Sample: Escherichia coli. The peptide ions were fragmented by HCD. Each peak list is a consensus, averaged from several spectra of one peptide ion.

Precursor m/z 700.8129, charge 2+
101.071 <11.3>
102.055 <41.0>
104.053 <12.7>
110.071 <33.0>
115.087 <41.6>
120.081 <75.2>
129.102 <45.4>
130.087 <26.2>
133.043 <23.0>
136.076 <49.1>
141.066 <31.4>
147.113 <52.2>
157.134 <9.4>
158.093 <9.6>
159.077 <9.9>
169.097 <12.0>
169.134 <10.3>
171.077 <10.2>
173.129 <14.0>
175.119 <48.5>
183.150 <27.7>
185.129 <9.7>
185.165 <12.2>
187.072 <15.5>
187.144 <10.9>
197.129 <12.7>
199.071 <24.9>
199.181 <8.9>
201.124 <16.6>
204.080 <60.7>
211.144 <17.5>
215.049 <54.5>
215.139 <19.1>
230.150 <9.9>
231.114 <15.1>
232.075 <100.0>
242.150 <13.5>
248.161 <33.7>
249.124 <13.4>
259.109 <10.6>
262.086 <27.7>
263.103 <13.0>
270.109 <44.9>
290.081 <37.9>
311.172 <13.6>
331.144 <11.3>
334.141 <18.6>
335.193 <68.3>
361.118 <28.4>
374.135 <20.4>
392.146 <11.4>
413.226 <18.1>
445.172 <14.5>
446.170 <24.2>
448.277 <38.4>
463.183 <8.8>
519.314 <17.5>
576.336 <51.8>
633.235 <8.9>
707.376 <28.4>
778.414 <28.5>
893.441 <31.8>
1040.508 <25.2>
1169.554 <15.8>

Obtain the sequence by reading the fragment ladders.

In neutral form, the 2+ precursor at m/z 700.8129 has a mass of 1399.611 Da.

y series, read from the C-terminus, beginning at water plus a proton (19.018):
y1 147.113: +128.095 = K
y2 248.161: +101.048 = T
y3 335.193: +87.032 = S
y4 448.277: +113.084 = L/I
y5 519.314: +71.037 = A
y6 576.336: +57.022 = G
y7 707.376: +131.040 = M
y8 778.414: +71.038 = A
y9 893.441: +115.027 = D
y10 1040.508: +147.067 = F
y11 1169.554: +129.046 = E
Going from the last y ion to the whole peptide (MH+): 231.06 = possibly C + Q (order not shown)

We read the b series from the N-terminus, starting from a proton (1.007):
b2 232.075: +231.068 = possibly C + Q (order not shown)
b3 361.118: +129.043 = E

That gives (231.068 Da)EFDAMGALSTK; these steps do not settle the rest. L stands for leucine or isoleucine, which have the same mass.

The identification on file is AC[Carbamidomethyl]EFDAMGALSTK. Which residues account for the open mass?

- AC[Carbamidomethyl]: calculated 231.068, observed 231.068
Calculated mass 1399.611 Da; observed 1399.611 Da.

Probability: 99%
Peak labels: 102.055 = imm E, 104.053 = imm M, 120.081 = imm F, 129.102 = y(1)-H2O, 130.087 = y(1)-NH3, 133.043 = imm C(cam), 147.113 = y(1), 157.134 = internal-AL-CO, 159.077 = internal-DA-CO, 173.129 = internal-LS-CO, 185.129 = internal-AL, 187.072 = internal-DA, 201.124 = internal-LS, 204.080 = a(2), 230.150 = y(2)-H2O, 232.075 = b(2), 242.150 = internal-GAL, 248.161 = y(2), 262.086 = internal-C[Carbamidomethyl]E-CO, 263.103 = internal-FD, 290.081 = internal-C[Carbamidomethyl]E, 331.144 = internal-AMGA, 334.141 = internal-FDA, 335.193 = y(3), 361.118 = b(3), 374.135 = internal-EFD-H2O, 392.146 = internal-EFD, 448.277 = y(4), 463.183 = internal-EFDA, 519.314 = y(5), 576.336 = y(6), 707.376 = y(7), 778.414 = y(8), 893.441 = y(9), 1040.508 = y(10), 1169.554 = y(11)